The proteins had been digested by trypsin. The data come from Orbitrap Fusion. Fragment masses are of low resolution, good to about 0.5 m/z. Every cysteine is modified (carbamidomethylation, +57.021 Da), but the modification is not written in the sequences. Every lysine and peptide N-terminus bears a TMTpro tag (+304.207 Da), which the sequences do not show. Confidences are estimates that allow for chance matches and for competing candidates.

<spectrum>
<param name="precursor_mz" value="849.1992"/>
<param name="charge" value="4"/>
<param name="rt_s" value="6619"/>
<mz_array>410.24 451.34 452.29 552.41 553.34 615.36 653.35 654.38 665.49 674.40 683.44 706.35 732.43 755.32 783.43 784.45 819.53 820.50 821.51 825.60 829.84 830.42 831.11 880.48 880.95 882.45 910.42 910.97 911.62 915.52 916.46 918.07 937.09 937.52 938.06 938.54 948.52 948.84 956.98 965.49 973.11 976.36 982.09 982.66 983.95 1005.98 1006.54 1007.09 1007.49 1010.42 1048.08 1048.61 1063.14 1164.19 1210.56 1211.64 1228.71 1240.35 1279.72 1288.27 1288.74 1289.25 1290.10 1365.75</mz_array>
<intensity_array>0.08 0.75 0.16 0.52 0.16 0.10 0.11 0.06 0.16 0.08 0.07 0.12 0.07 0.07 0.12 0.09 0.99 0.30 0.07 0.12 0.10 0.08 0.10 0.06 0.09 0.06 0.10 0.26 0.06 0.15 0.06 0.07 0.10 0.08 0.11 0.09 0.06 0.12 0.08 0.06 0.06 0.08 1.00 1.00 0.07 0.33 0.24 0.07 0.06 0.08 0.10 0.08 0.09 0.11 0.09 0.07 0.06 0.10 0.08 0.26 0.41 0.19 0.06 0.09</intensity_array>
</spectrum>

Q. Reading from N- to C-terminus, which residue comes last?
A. K (lysine).

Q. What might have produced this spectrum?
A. IQCLPPSQDEEVQTVGQIELCLTK [0.99]

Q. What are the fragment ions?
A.
ion	m/z
y1	451.34
y1 isotope	452.29
y2	552.41
y2 isotope	553.34
y3	665.49
y9 2+	683.44
b3	706.35
y11 2+	783.43
b4	819.53
b4 isotope	820.50
y4	825.60
y5	938.54
b14 2+	965.49
b15-H2O 2+	1005.98
b18 2+	1164.19
b8	1228.71
y20 2+	1288.27
y9	1365.75

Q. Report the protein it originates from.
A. Ribonuclease T2 (RNASET2, F7ASF6), residues 182 to 205.

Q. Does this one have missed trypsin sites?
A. Count: 0.

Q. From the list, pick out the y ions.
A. y1, y2, y3, y4, y5, y9, y11 and y20.

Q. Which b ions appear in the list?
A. b3, b4, b8, b14 and b18.